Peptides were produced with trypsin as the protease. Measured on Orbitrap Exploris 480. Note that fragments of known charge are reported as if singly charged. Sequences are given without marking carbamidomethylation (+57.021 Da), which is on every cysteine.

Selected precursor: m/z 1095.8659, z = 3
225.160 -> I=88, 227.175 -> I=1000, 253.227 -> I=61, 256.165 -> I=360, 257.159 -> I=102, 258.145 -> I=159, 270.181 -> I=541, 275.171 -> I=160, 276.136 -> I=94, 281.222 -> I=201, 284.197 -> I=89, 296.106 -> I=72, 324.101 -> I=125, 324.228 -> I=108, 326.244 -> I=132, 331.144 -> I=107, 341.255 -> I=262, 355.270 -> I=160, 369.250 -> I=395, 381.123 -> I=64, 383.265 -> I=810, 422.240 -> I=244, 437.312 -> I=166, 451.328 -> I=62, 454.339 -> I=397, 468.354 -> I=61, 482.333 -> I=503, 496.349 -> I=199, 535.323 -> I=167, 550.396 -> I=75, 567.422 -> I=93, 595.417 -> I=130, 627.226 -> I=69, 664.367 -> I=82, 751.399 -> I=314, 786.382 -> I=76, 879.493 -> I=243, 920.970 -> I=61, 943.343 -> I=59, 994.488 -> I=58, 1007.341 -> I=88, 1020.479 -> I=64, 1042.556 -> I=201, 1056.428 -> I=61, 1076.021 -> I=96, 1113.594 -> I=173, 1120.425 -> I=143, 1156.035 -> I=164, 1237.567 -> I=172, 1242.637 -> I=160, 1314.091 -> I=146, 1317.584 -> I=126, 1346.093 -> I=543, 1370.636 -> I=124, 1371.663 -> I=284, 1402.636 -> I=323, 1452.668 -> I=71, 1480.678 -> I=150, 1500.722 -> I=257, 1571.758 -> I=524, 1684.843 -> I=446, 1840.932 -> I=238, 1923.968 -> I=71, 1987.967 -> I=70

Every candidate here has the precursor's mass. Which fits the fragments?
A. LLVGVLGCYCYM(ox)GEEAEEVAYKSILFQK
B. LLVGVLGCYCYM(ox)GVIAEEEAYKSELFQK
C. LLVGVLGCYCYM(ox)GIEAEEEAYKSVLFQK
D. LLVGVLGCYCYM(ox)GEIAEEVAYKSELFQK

LLVGVLGCYCYM(ox)GVIAEEEAYKSELFQK, choice B. The b and y ion matches total 19 for A, 29 for B, 19 for C and 24 for D.

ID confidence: 0.99
Interpreted peaks: 275.171 (y2) | 422.240 (y3) | 535.323 (y4) | 664.367 (y5) | 751.399 (y6) | 879.493 (y7) | 1042.556 (y8) | 1113.594 (y9) | 1242.637 (y10) | 1500.722 (y12) | 1571.758 (y13) | 786.382 (y13^2+) | 1684.843 (y14) | 1840.932 (y16) | 920.970 (y16^2+) | 1987.967 (y17) | 994.488 (y17^2+) | 1076.021 (y18^2+) | 1156.035 (y19^2+) | 1237.567 (y20^2+) | 1317.584 (y21^2+) | 1346.093 (y22^2+) | 1402.636 (y23^2+) | 1480.678 (y25^2+) | 1020.479 (y26^3+) | 227.175 (b2) | 326.244 (b3) | 383.265 (b4) | 482.333 (b5) | 595.417 (b6) | 257.159 (y2-H2O) | 258.145 (y2-NH3) | 1923.968 (y17-CH4SO) | 1314.091 (y22-CH4SO^2+) | 1370.636 (y23-CH4SO^2+) | 355.270 (a4) | 454.339 (a5) | 567.422 (a6) | 256.165 (internal VGV) | 270.181 (internal LVG) | 276.136 (internal FQ) | 284.197 (internal VIA) | 296.106 (internal CY-CO) | 324.101 (internal CY) | 331.144 (internal LGC) | 369.250 (internal LVGV) | 381.123 (internal GCY)